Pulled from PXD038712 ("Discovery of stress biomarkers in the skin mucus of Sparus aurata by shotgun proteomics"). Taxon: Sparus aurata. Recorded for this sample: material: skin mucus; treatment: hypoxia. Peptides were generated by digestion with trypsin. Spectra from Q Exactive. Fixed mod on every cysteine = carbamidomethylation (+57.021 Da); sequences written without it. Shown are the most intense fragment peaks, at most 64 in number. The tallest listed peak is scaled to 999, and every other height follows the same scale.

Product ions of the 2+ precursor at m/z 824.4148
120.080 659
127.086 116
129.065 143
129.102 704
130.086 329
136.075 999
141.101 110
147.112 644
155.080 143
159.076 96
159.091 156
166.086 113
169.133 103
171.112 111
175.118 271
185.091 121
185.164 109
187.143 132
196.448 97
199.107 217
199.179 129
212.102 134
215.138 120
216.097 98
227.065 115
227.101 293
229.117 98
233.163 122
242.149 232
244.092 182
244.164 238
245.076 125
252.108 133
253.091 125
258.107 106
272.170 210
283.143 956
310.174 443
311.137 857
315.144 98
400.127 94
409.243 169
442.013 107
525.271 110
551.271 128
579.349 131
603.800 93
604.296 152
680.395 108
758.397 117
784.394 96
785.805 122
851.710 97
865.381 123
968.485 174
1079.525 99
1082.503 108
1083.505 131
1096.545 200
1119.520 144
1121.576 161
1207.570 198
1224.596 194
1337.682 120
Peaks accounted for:
147.112,y1 +K
310.174,y2 +Y
409.243,y3 +V
579.349,y5 +GL
680.395,y6 +T
968.485,y8 +CQ
1096.545,y9 +Q
1224.596,y10 +Q
1337.682,y11 +I
311.137,b2 +YF
129.102,y1-H2O
130.086,y1-NH3
1079.525,y9-NH3
1207.570,y10-NH3
603.800,y10-H2O(2+)
604.296,y10-NH3(2+)
283.143,a2
159.076,int TG
171.112,int GL
242.149,int IQ
120.080,imm(F)
136.075,imm(Y)
Peptide call: YFIQQCQTGLVYK
ID confidence: 99%
Could also be: n/a
Mods: only the fixed ones; Chemical formula: C76H114N18O21S; Calculated monoisotopic mass: 1646.8127 Da; Mass error: +1.4 ppm; Explained intensity: 57%; Backbone bonds with an ion: 9 of 12; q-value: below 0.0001; From protein: chitinase (A0A671UXY1); Location: 378-390; Organism: Sparus aurata; Order taken from the database: Y1-F2, C6-Q7, G9-L10
Another precursor seems to contribute: GAWVHPEIDNPEYTHDATMYK (3+), giving b2 129.065, b3 315.144, b5 551.271, y7 865.381, b10 1119.520